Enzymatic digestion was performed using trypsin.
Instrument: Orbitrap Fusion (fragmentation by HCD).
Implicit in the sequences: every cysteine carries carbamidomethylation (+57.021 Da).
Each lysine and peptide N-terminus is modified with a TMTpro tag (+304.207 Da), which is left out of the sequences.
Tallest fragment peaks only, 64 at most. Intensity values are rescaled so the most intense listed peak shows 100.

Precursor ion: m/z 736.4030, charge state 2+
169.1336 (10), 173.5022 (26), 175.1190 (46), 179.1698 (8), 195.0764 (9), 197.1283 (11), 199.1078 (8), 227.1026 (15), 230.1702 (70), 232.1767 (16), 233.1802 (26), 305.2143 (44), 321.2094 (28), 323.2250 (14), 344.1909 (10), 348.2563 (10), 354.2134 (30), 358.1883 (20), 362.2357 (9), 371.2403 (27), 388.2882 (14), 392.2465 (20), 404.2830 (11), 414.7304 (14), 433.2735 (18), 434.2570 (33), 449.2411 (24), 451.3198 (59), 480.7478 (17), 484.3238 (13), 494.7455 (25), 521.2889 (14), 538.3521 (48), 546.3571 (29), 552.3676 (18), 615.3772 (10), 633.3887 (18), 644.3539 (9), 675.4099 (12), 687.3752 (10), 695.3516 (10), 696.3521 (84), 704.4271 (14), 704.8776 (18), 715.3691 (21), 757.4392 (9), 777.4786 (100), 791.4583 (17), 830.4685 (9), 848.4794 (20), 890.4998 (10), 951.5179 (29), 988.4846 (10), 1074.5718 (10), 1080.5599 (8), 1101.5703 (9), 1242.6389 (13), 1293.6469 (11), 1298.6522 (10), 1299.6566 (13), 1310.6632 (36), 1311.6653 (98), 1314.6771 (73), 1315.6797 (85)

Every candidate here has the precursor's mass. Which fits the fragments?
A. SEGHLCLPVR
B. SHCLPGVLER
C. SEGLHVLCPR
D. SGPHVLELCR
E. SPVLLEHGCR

Choose A, SEGHLCLPVR.

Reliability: very high
Fragment annotation: 175.1190 y1; 371.2403 y3; 484.3238 y4; 644.3539 y5; 757.4392 y6; 951.5179 y8; 1080.5599 y9; 392.2465 b1; 521.2889 b2; 715.3691 b4; 414.7304 b5++; 988.4846 b6; 494.7455 b6++; 1101.5703 b7; 354.2134 y3-NH3; 687.3752 a4; 305.2143 cleaved tag